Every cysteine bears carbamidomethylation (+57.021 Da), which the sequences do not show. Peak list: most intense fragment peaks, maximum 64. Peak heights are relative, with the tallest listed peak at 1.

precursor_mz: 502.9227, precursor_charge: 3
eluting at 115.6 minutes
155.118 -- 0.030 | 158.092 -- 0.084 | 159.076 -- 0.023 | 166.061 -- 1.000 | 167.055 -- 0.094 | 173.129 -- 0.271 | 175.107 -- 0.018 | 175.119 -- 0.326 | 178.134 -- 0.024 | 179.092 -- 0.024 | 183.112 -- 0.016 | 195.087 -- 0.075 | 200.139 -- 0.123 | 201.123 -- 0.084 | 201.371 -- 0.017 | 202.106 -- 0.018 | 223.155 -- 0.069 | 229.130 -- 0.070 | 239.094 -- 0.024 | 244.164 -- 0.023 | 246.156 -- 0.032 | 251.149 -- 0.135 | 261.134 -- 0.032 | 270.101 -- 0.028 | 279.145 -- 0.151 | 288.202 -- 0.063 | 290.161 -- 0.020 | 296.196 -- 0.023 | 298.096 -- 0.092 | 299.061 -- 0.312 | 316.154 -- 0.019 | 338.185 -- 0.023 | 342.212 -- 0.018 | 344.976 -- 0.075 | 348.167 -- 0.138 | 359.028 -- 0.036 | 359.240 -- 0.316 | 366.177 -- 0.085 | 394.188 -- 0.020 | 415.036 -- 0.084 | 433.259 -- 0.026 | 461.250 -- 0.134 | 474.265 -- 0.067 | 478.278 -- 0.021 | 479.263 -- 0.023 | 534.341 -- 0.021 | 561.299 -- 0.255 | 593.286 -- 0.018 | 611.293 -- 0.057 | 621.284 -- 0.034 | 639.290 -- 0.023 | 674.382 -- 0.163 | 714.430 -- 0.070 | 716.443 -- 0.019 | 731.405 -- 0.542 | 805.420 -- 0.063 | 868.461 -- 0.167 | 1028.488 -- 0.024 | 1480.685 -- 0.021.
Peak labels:
| m/z | ion |
|---|---|
| 175.12 | y(1) |
| 246.16 | y(2) |
| 359.24 | y(3) |
| 474.27 | y(4) |
| 561.30 | y(5) |
| 674.38 | y(6) |
| 731.41 | y(7) |
| 868.46 | y(8) |
| 1028.49 | y(9) |
| 166.06 | b(1) |
| 279.15 | b(2) |
| 366.18 | b(3) |
| 479.26 | b(4) |
| 639.29 | b(5) |
| 158.09 | y(1)-NH3 |
| 229.13 | y(2)-NH3 |
| 342.21 | y(3)-NH3 |
| 261.13 | b(2)-H2O |
| 348.17 | b(3)-H2O |
| 461.25 | b(4)-H2O |
| 621.28 | b(5)-H2O |
| 251.15 | a(2) |
| 338.19 | a(3) |
| 611.29 | a(5) |
| 173.13 | LS-CO internal |
| 183.11 | LS-H2O internal |
| 195.09 | HG internal |
| 201.12 | LS internal |
| 270.10 | CH-CO internal |
| 298.10 | CH internal |
Suggested sequence: (fo)-HLSLCHGLSDLAR
Probability: 90%
Lower-ranked matches: n/a
Error: +3.6 ppm
Intensity explained: 76%
Backbone bonds with an ion: 12 of 12
Source protein: Cleavage and polyadenylation specificity factor subunit 2 (Cpsf2, O35218)
Organism: Mus musculus
Neutral mass: 1505.746 Da

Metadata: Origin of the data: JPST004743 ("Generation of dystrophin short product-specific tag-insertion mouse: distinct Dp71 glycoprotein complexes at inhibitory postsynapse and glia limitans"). The sample material stems from Mus musculus. Proteins were subjected to digestion with trypsin. The mass spectrometer used was Q Exactive, with HCD as the fragmentation method.